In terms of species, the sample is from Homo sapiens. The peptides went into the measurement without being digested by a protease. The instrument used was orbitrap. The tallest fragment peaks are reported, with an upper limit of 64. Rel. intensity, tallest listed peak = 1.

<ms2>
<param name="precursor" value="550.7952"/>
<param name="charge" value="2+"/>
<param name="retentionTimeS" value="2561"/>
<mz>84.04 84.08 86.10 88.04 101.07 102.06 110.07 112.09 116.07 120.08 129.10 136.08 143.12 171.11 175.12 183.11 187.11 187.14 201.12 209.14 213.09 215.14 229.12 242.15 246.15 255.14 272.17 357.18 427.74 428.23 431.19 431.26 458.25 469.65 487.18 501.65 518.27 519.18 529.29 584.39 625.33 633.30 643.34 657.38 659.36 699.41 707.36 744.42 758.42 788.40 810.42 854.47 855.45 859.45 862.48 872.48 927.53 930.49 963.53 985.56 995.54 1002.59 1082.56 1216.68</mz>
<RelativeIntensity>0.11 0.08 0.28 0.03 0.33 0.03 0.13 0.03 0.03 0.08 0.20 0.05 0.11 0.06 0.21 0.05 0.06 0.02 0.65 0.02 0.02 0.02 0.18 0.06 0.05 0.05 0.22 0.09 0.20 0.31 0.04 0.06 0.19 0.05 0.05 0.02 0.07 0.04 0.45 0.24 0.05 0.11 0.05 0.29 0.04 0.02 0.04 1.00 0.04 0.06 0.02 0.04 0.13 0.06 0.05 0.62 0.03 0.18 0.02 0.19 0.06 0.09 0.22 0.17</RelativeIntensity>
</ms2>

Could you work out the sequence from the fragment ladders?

The precursor, m/z 550.7952 with charge state 2+, has neutral mass 1099.576 Da.

y-ion series, C-terminus onward, starting at 19.018 (water plus a proton):
y1 175.12: +156.10 = R
y2 272.17: +97.05 = P
y3 458.25: +186.08 = W
y4 529.29: +71.04 = A
y5 657.38: +128.09 = K
y6 744.42: +87.04 = S
y7 872.48: +128.06 = Q
y8 985.56: +113.08 = L/I
Remainder from the last y ion to MH+: 115.02 = D

b ladder (N-terminus first), start = proton (1.007):
b2 229.12: +228.11 = a gap that could be D + L/I, or E + V, or M + P
b3 357.18: +128.06 = Q
b ion 643.34: +286.16 = a stretch that the mass alone does not identify
Spacing between the final b ion and MH+ minus water: 439.23 = a stretch that the mass alone does not identify

Matched to DLQSKAWPR, 1099.577 Da calc. These steps cannot tell L from I.

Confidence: secure
Interpreted peaks:
84.04	Q-NH3 immonium
84.08	K-NH3 immonium
86.10	L/I immonium
88.04	a1
101.07	Q immonium
112.09	R-NH3 immonium
175.12	y1
201.12	a2
229.12	b2
242.15	internal-LQ
255.14	y2-NH3
272.17	y2
357.18	b3
427.74	y7-H2O 2+
428.23	y7-NH3 2+
458.25	y3
529.29	y4
625.33	b6-H2O
643.34	b6
657.38	y5
744.42	y6
854.47	y7-H2O
855.45	y7-NH3
872.48	y7
985.56	y8